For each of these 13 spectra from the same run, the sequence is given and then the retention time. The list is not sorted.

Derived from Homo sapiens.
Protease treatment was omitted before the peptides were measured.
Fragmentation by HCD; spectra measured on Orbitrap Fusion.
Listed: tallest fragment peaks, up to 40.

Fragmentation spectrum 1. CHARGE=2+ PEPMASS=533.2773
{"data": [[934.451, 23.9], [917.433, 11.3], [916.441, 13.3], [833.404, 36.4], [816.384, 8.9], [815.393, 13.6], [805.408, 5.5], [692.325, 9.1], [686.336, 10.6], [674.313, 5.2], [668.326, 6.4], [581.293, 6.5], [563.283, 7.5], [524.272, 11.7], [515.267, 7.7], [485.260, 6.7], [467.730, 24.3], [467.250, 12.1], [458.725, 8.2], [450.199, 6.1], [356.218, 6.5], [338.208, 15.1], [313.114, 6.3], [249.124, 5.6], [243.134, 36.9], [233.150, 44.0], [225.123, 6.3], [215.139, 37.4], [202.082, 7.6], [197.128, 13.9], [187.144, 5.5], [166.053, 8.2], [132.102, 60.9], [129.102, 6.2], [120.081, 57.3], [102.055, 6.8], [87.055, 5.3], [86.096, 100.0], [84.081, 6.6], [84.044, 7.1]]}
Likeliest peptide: ELLESNFTL (99%)
Labelled peaks: 132.102: y1, 233.150: y2, 581.293: y5, 243.134: b2, 356.218: b3, 485.260: b4, 686.336: b6, 833.404: b7, 934.451: b8, 563.283: y5-18, 692.325: y6-18, 805.408: y7-18, 225.123: b2-18, 338.208: b3-18, 467.250: b4-18, 668.326: b6-18, 815.393: b7-18, 816.384: b7-17, 916.441: b8-18, 917.433: b8-17, 102.055: a1, 215.139: a2, 524.272: p-18^2, 202.082: internal-SN, 249.124: internal-FT, 450.199: internal-SNFT, 84.044: immonium E-18, 86.096: immonium L/I, 87.055: immonium N, 120.081: immonium F
Elution time: 94.1 minutes

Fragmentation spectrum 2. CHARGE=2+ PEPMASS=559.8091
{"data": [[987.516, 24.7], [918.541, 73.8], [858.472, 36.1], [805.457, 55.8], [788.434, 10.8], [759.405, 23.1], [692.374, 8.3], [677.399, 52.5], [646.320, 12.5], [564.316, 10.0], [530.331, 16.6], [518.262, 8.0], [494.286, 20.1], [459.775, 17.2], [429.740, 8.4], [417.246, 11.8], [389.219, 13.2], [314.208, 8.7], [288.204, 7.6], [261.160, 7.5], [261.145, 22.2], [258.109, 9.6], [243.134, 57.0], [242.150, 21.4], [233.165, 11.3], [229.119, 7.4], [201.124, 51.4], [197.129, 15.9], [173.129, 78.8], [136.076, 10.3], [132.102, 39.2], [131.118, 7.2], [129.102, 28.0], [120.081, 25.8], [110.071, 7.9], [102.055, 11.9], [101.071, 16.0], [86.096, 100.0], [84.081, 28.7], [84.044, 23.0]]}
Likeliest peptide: FLQEQLVEL (99%)
Labelled peaks: 132.102: y1, 261.145: y2, 261.160: b2, 389.219: b3, 518.262: b4, 646.320: b5, 759.405: b6, 858.472: b7, 987.516: b8, 243.134: y2-18, 233.165: a2, 84.044: immonium E-18, 86.096: immonium L/I, 101.071: immonium Q, 102.055: immonium E, 120.081: immonium F
Likely also present: TVIQFLERI (2+, m/z 559.83): 201.124: b2, 288.204: y2, 314.208: b3, 417.246: y3, 530.331: y4, 677.399: y5, 805.457: y6, 918.541: y7
Elution time: 93.7 minutes

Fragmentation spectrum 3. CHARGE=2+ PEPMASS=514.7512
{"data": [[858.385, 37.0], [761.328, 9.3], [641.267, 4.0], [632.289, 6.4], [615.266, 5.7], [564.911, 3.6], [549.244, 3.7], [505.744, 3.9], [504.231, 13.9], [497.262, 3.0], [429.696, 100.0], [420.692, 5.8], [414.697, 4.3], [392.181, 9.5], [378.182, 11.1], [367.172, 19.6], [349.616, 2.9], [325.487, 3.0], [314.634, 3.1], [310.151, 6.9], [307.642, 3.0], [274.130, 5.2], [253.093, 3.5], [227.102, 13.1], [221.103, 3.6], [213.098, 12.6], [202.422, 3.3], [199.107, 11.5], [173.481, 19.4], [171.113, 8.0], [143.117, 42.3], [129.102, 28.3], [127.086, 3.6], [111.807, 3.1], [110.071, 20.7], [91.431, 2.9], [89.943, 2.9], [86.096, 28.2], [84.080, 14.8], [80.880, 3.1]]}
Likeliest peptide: GLPEQHGPHG (99%)
Labelled peaks: 213.098: y2, 310.151: y3, 367.172: y4, 504.231: y5, 632.289: y6, 761.328: y7, 858.385: y8, 429.696: y8^2, 171.113: b2, 615.266: y6-17, 420.692: y8-18^2, 143.117: a2, 505.744: p-18^2, 199.107: internal-PE-28, 227.102: internal-PE, 549.244: internal-PEQHG, 86.096: immonium L/I, 110.071: immonium H
Elution time: 21.3 minutes

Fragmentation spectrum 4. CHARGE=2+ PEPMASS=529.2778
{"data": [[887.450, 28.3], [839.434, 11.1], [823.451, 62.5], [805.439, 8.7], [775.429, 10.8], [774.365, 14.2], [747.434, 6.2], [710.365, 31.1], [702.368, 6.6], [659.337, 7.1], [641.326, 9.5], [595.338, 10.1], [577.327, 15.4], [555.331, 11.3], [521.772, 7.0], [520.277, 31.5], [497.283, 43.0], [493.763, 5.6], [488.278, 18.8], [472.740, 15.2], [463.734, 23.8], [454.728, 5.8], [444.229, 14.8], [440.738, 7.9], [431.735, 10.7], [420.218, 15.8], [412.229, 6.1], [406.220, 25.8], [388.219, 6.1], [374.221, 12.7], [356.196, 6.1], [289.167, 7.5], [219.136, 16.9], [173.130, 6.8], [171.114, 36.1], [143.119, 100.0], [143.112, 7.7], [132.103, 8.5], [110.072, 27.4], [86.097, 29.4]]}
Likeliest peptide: AVLDRM(+15.99)HSL (99%)
Labelled peaks: 132.103: y1, 219.136: y2, 356.196: y3, 659.337: y5, 774.365: y6, 887.450: y7, 444.229: y7^2, 493.763: y8^2, 171.114: b2, 555.331: b5, 702.368: b6, 839.434: b7, 420.218: b7^2, 463.734: b8^2, 595.338: y5-64, 641.326: y5-18, 710.365: y6-64, 823.451: y7-64, 412.229: y7-64^2, 775.429: b7-64, 454.728: b8-18^2, 143.119: a2, 497.283: p-64^2, 520.277: p-18^2, 86.097: immonium L/I, 110.072: immonium H
Elution time: 32.4 minutes

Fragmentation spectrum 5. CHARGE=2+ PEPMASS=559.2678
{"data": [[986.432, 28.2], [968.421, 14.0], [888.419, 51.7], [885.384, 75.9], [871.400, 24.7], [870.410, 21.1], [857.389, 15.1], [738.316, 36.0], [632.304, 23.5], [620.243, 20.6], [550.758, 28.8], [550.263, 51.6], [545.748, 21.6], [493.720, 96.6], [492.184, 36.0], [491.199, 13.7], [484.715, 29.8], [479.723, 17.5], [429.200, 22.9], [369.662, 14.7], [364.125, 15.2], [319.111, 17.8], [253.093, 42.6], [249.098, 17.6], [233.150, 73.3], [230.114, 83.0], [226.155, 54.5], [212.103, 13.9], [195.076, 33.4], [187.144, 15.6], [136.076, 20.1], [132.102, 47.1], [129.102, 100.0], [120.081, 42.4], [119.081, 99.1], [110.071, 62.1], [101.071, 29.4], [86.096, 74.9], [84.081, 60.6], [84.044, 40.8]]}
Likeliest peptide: TQQQHDFTL (99%)
Labelled peaks: 132.102: y1, 233.150: y2, 632.304: y5, 888.419: y7, 230.114: b2, 738.316: b6, 369.662: b6^2, 885.384: b7, 986.432: b8, 493.720: b8^2, 870.410: y7-18, 871.400: y7-17, 212.103: b2-18, 968.421: b8-18, 484.715: b8-18^2, 857.389: a7, 550.263: p-18^2, 550.758: p-17^2, 253.093: internal-HD, 84.044: immonium Q-17, 86.096: immonium L/I, 101.071: immonium Q, 110.071: immonium H, 120.081: immonium F
Elution time: 45.8 minutes

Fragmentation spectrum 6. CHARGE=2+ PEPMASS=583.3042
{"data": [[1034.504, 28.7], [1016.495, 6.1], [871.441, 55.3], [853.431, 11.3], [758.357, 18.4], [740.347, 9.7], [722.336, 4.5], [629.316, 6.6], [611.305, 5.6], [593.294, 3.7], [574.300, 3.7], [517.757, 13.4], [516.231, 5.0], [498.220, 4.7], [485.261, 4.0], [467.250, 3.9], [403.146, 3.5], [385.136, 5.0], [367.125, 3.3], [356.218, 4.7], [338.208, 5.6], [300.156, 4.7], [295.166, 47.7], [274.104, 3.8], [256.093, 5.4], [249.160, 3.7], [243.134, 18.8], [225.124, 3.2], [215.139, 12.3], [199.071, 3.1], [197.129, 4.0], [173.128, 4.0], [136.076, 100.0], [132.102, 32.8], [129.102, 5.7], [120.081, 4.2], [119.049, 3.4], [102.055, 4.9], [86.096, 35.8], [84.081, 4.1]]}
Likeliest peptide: ELLEGSEIYL (99%)
Labelled peaks: 132.102: y1, 295.166: y2, 243.134: b2, 356.218: b3, 485.261: b4, 629.316: b6, 758.357: b7, 871.441: b8, 1034.504: b9, 225.124: b2-18, 338.208: b3-18, 467.250: b4-18, 611.305: b6-18, 740.347: b7-18, 853.431: b8-18, 1016.495: b9-18, 102.055: a1, 215.139: a2, 574.300: p-18^2, 256.093: internal-EGS-18, 274.104: internal-EGS, 300.156: internal-LEG, 403.146: internal-EGSE, 86.096: immonium L/I, 136.076: immonium Y
Elution time: 95.4 minutes

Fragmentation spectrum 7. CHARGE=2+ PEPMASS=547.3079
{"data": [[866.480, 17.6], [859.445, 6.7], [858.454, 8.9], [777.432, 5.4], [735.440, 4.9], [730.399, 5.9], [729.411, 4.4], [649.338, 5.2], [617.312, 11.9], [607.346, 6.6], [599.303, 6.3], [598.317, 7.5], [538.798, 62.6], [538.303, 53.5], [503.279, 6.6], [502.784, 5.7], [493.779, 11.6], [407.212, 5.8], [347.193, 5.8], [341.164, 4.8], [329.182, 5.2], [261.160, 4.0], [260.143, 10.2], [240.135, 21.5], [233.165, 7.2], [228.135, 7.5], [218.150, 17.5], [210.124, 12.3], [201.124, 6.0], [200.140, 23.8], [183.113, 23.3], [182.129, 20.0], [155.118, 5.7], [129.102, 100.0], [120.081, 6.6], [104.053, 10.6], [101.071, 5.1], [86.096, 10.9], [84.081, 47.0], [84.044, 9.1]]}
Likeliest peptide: QVMKFIEKA (99%)
Labelled peaks: 218.150: y2, 347.193: y3, 607.346: y5, 735.440: y6, 866.480: y7, 228.135: b2, 502.784: b8^2, 201.124: y2-17, 329.182: y3-18, 210.124: b2-18, 341.164: b3-18, 617.312: b5-17, 729.411: b6-18, 730.399: b6-17, 858.454: b7-18, 859.445: b7-17, 493.779: b8-18^2, 101.071: a1, 200.140: a2, 538.303: p-18^2, 538.798: p-17^2, 233.165: internal-FI-28, 260.143: internal-MK, 261.160: internal-FI, 407.212: internal-MKF, 84.044: immonium E-18, 84.081: immonium K-17, 86.096: immonium L/I, 104.053: immonium M, 120.081: immonium F
Elution time: 42.8 minutes

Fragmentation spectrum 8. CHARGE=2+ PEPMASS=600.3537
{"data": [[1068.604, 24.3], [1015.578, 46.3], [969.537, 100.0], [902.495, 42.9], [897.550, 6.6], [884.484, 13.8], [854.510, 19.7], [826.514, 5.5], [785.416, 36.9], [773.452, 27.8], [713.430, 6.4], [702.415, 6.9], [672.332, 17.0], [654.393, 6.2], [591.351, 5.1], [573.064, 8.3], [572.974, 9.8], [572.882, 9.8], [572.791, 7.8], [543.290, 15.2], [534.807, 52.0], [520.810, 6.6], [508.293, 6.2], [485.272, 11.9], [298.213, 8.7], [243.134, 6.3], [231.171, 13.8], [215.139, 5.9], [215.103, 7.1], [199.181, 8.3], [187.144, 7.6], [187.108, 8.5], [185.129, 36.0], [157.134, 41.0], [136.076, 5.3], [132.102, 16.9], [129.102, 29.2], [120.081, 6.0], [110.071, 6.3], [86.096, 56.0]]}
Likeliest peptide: ALLEARSLDVL (99%)
Labelled peaks: 132.102: y1, 231.171: y2, 702.415: y6, 773.452: y7, 902.495: y8, 1015.578: y9, 508.293: y9^2, 185.129: b2, 298.213: b3, 654.393: b6, 854.510: b8, 969.537: b9, 485.272: b9^2, 1068.604: b10, 534.807: b10^2, 884.484: y8-18, 157.134: a2, 826.514: a8, 591.351: p-18^2, 187.108: internal-DV-28, 215.103: internal-DV, 215.139: internal-LE-28, 243.134: internal-LE, 86.096: immonium L/I
Elution time: 79.6 minutes

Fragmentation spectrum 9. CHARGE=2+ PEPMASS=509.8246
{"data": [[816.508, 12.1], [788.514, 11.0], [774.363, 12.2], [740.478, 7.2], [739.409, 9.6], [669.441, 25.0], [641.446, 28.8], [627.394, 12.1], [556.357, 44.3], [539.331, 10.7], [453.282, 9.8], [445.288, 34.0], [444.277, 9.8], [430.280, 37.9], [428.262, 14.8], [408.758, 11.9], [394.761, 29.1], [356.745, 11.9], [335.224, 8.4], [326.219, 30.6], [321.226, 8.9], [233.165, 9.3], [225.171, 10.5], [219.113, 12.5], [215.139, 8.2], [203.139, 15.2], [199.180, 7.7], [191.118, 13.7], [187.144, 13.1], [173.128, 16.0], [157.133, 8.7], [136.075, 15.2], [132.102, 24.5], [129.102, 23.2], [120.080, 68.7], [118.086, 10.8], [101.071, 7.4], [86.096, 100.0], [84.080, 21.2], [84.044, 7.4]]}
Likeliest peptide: RLTGKLFAL (99%)
Labelled peaks: 132.102: y1, 203.139: y2, 428.262: b4, 556.357: b5, 669.441: b6, 335.224: b6^2, 816.508: b7, 408.758: b7^2, 444.277: b8^2, 539.331: b5-17, 326.219: b6-18^2, 641.446: a6, 788.514: a7, 187.144: internal-LT-28, 191.118: internal-FA-28, 215.139: internal-LT, 219.113: internal-FA, 84.080: immonium K-17, 86.096: immonium L/I, 120.080: immonium F
Elution time: 66.0 minutes

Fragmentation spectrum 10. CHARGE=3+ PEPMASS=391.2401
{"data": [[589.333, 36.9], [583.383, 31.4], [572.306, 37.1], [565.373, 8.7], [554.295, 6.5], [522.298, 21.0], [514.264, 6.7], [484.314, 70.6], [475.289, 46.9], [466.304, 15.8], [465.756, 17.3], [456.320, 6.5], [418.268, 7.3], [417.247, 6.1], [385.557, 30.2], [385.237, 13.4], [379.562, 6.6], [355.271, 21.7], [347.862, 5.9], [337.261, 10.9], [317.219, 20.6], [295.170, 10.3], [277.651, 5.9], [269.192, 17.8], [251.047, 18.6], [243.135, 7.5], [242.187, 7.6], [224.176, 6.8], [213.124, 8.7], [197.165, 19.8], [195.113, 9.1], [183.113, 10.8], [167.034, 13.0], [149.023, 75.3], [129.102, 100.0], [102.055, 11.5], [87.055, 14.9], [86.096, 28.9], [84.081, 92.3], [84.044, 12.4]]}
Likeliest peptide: KLLEVNGTKGL (99%)
Labelled peaks: 317.219: y3, 418.268: y4, 475.289: y5, 589.333: y6, 295.170: y6^2, 242.187: b2, 355.271: b3, 484.314: b4, 583.383: b5, 572.306: y6-17, 224.176: b2-18, 337.261: b3-18, 466.304: b4-18, 565.373: b5-18, 456.320: a4, 385.237: p-18^3, 243.135: internal-LE, 84.044: immonium E-18, 84.081: immonium K-17, 86.096: immonium L/I, 87.055: immonium N, 102.055: immonium E
Elution time: 46.2 minutes

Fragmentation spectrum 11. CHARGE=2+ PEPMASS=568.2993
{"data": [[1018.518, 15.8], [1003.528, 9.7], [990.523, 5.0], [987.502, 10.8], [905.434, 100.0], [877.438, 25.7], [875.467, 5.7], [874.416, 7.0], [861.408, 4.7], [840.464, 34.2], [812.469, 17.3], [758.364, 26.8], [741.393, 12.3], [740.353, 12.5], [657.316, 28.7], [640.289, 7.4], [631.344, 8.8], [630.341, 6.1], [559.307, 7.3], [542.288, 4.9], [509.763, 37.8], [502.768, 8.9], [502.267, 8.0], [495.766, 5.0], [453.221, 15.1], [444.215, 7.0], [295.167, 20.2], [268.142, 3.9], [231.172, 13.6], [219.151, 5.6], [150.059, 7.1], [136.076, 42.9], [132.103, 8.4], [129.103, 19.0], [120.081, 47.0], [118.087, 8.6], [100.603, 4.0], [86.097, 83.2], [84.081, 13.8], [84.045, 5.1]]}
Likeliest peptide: RQWADTFIV (99%)
Labelled peaks: 118.087: y1, 231.172: y2, 542.288: b4, 657.316: b5, 758.364: b6, 905.434: b7, 453.221: b7^2, 1018.518: b8, 509.763: b8^2, 268.142: b2-17, 640.289: b5-17, 740.353: b6-18, 444.215: b7-18^2, 877.438: a7, 990.523: a8, 84.045: immonium Q-17, 86.097: immonium L/I, 120.081: immonium F
Elution time: 77.9 minutes

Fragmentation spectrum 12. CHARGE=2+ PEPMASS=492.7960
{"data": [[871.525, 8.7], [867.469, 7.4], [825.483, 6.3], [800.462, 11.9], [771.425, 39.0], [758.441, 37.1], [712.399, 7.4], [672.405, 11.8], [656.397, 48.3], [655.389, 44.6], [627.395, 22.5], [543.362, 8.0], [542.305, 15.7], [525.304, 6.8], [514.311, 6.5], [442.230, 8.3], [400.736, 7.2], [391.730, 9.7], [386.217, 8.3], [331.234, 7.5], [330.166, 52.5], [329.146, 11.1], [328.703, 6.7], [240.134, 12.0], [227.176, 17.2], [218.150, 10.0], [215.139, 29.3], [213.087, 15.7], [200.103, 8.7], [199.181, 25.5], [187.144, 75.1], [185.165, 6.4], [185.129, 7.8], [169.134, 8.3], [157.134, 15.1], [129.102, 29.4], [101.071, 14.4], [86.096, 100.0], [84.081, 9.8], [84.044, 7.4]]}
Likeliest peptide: ALQEAIRIA (98%)
Labelled peaks: 543.362: y5, 672.405: y6, 800.462: y7, 400.736: y7^2, 185.129: b2, 442.230: b4, 391.730: b7^2, 157.134: a2, 329.146: internal-QEA, 84.044: immonium E-18, 86.096: immonium L/I, 101.071: immonium Q
Likely also present: TLDPVEKAL (2+, m/z 493.28): 215.139: b2, 330.166: b3, 331.234: y3, 656.397: y6, 771.425: y7
Elution time: 54.1 minutes

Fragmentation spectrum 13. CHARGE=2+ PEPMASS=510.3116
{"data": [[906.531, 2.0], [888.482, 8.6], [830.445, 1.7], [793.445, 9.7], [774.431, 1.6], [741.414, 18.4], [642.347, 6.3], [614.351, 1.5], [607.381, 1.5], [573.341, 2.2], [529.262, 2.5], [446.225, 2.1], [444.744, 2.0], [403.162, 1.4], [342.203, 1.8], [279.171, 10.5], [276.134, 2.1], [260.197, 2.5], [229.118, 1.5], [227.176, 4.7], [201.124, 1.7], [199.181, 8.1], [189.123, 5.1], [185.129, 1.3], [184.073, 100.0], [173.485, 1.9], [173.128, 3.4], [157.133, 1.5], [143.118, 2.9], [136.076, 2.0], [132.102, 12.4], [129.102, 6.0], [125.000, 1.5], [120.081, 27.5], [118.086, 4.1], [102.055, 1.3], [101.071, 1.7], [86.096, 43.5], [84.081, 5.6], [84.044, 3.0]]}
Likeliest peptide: LLDAFSIKL (99%)
Labelled peaks: 132.102: y1, 260.197: y2, 607.381: y5, 793.445: y7, 906.531: y8, 227.176: b2, 342.203: b3, 199.181: a2, 84.081: immonium K-17, 86.096: immonium L/I, 120.081: immonium F
Elution time: 91.6 minutes